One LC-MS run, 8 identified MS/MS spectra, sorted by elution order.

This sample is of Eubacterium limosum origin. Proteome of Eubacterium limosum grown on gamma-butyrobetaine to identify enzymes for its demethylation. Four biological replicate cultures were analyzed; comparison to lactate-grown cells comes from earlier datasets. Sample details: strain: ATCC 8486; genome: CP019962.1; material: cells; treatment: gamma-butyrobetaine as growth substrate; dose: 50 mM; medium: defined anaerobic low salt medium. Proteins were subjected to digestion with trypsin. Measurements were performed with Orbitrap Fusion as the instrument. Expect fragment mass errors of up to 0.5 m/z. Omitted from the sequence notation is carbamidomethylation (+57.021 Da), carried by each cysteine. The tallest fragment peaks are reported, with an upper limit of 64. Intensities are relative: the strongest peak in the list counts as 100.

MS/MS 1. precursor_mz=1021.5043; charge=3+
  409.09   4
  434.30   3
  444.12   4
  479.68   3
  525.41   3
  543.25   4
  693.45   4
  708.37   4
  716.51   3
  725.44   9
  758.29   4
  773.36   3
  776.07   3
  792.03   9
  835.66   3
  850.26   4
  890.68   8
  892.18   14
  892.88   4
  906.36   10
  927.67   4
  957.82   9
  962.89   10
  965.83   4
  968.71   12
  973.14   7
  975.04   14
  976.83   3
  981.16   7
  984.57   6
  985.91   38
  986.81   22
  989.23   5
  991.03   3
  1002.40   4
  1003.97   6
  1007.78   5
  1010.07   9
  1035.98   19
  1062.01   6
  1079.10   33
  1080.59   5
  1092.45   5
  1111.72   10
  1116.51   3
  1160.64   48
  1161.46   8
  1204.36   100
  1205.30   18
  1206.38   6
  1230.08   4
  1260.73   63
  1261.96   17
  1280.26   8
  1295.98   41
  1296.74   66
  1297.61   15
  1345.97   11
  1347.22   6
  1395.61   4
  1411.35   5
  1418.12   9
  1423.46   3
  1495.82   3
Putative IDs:
1. IDGSVAISYSVSTSLYGGSVSNAASEEQKR (prob. 0.90)
Ions assigned:
525.41: b6-H2O+
725.44: b8-H2O+
758.29: y6-H2O+
792.03: y15++
892.18: y17++
906.36: b9+
985.91: y19++
1035.98: y20++
1079.10: y21++
1092.45: b11+
1160.64: y22++
1204.36: y23++
1260.73: y24++
1295.98: y25++
1345.97: y26++
1418.12: y28++

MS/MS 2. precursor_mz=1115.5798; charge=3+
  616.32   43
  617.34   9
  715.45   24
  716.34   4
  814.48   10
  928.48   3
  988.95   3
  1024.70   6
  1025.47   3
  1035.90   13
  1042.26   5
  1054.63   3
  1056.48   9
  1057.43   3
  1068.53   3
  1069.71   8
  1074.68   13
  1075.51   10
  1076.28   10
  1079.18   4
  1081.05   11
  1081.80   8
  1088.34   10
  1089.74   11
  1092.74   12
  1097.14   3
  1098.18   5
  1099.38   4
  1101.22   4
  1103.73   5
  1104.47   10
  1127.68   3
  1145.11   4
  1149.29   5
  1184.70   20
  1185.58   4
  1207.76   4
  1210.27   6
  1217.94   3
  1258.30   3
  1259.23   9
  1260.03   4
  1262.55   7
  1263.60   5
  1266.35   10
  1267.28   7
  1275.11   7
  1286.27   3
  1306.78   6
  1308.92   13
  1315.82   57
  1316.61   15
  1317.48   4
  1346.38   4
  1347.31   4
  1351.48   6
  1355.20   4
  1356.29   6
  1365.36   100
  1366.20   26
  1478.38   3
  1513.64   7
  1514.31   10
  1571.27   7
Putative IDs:
1. REEDDVYLEIPVTFAQAALGAELVVPTVDGK (prob. 0.90)
Ions assigned:
616.32: y6+
617.34: y6+ isotope
715.45: y7+
814.48: y8+
988.95: b17++
1024.70: b18++
1042.26: y21++
1056.48: y10+
1057.43: y10+ isotope
1081.05: b19++
1089.74: y22-H2O++
1127.68: y11+
1145.11: b21++
1184.70: y12+
1185.58: y12+ isotope
1262.55: b10+
1263.60: b10+ isotope
1266.35: b23++
1315.82: b24++
1365.36: b25++
1571.27: b29++

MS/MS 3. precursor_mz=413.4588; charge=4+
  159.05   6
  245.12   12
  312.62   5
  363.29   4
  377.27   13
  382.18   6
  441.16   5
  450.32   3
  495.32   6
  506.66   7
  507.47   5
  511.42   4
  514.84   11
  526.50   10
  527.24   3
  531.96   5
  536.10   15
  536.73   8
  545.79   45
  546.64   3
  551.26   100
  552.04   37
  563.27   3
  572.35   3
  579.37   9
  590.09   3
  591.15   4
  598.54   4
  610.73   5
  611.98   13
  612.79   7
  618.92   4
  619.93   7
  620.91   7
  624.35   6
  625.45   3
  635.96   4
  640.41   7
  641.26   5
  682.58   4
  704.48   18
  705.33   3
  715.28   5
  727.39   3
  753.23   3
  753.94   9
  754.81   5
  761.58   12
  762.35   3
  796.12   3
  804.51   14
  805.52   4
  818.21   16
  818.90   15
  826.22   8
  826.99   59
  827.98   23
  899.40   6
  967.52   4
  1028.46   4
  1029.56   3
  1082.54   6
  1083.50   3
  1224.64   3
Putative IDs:
1. QMIHIMQEELHNK (prob. 0.90)
Ions assigned:
511.42: y4+
514.84: y8++
640.41: y5+
761.58: y12++
1028.46: y8+

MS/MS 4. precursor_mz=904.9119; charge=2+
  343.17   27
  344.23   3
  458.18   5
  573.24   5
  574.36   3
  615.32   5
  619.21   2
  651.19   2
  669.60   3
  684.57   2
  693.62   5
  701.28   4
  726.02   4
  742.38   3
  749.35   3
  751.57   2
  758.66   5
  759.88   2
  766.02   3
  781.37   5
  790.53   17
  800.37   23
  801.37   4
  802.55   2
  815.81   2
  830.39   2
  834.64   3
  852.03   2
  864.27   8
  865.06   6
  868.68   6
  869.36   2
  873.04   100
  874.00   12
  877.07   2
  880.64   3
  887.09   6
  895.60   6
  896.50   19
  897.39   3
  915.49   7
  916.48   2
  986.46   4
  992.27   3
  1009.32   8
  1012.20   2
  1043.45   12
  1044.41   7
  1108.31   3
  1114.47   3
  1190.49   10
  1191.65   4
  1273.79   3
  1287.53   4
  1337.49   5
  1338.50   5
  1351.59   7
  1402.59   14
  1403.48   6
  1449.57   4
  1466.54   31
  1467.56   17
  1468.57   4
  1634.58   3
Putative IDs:
1. NDEIM(+15.99)FGADVKDDPAR (prob. 0.99)
Ions assigned:
343.17: y3+
458.18: y4+
573.24: y5+
619.21: b5+
701.28: y6+
749.35: b6-NH3+
790.53: y14++
800.37: y7+
801.37: y7+ isotope
915.49: y8+
916.48: y8+ isotope
986.46: y9+
992.27: b9-NH3+
1009.32: b9+
1043.45: y10+
1044.41: y10+ isotope
1108.31: b10+
1190.49: y11+
1191.65: y11+ isotope
1337.49: y12+
1338.50: y12+ isotope
1351.59: b12+
1449.57: b13-NH3+
1466.54: b13+
1467.56: b13+ isotope
1634.58: b15+

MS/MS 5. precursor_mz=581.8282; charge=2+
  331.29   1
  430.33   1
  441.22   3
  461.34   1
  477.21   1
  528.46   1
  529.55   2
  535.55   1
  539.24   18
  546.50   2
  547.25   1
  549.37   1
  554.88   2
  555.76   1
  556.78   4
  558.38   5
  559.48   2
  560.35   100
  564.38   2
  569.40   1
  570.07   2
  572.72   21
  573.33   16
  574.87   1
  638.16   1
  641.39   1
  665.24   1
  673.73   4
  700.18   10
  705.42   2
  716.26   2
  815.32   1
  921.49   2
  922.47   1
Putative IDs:
1. QLTDFGAVALK (prob. 0.99)
Ions assigned:
441.22: b4-NH3+
558.38: y6+
559.48: y6+ isotope
572.72: precursor-H2O++

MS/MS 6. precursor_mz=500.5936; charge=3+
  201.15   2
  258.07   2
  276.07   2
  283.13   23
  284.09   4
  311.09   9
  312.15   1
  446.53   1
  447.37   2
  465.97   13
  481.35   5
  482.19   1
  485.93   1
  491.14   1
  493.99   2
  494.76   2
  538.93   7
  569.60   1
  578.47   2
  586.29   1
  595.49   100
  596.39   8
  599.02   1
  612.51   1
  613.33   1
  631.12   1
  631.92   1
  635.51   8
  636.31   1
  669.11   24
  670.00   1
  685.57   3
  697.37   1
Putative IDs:
1. YFIDSILKDEEK (prob. 0.90)
Ions assigned:
276.07: y2+
283.13: a2+
311.09: b2+
481.35: y8++
538.93: y9++
595.49: y10++
669.11: y11++

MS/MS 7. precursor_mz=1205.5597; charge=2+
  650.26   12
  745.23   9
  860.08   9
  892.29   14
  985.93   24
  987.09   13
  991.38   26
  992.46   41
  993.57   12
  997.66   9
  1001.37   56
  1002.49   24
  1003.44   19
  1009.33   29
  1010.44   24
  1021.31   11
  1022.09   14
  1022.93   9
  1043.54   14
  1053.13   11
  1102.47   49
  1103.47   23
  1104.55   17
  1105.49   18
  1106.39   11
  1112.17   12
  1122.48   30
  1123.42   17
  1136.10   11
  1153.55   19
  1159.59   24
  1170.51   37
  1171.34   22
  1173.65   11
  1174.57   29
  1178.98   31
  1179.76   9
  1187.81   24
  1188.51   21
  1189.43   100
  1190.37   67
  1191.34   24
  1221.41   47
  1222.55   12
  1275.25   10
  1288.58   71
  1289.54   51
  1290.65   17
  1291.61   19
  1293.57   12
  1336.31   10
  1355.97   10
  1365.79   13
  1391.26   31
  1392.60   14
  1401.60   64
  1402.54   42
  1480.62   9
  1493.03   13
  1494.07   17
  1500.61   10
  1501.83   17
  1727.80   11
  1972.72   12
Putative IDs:
1. EAFDNADFVIVSTPTNYSYEK (prob. 0.90)
Ions assigned:
745.23: b7-H2O+
892.29: b8-H2O+
991.38: b9-H2O+
1001.37: y8+
1002.49: y8+ isotope
1009.33: b9+
1010.44: b9+ isotope
1102.47: y9+
1103.47: y9+ isotope
1105.49: y19++ or b10-NH3+
1122.48: b10+
1123.42: b10+ isotope
1189.43: y10+
1190.37: y10+ isotope
1221.41: b11+
1222.55: b11+ isotope
1288.58: y11+
1289.54: y11+ isotope
1392.60: b13-NH3+
1401.60: y12+
1402.54: y12+ isotope
1500.61: y13+

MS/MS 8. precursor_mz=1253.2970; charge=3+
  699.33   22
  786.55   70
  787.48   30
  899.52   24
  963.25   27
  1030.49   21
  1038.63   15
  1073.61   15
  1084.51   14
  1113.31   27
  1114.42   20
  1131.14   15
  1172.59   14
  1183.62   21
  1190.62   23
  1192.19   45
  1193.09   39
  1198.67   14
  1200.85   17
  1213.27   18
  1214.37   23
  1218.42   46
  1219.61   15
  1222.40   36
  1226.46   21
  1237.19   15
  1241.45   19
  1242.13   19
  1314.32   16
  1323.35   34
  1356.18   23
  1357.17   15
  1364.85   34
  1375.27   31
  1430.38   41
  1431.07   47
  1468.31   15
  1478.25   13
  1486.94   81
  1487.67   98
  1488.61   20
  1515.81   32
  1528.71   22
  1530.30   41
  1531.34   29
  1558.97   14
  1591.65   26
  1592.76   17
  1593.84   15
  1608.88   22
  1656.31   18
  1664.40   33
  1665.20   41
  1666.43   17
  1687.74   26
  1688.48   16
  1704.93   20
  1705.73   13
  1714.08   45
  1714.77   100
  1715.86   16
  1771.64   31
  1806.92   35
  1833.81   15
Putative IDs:
1. KAADTPDGLEDLKDSLAALEISEESEMIGNALVNAK (prob. 0.90)
Ions assigned:
699.33: b7+
786.55: y8+
787.48: y8+ isotope
899.52: y9+
963.25: b19++
1030.49: y10+
1084.51: b21++
1113.31: b11+
1114.42: b11+ isotope
1192.19: b23++
1226.46: b12+
1323.35: y25++
1364.85: b26++
1375.27: y13+
1430.38: b27++
1486.94: b28++
1530.30: y29++
1591.65: y15+
1592.76: y15+ isotope
1664.40: b32++
1687.74: y16-NH3+
1704.93: b33-H2O++ or y16+
1714.08: b33++
1833.81: y17+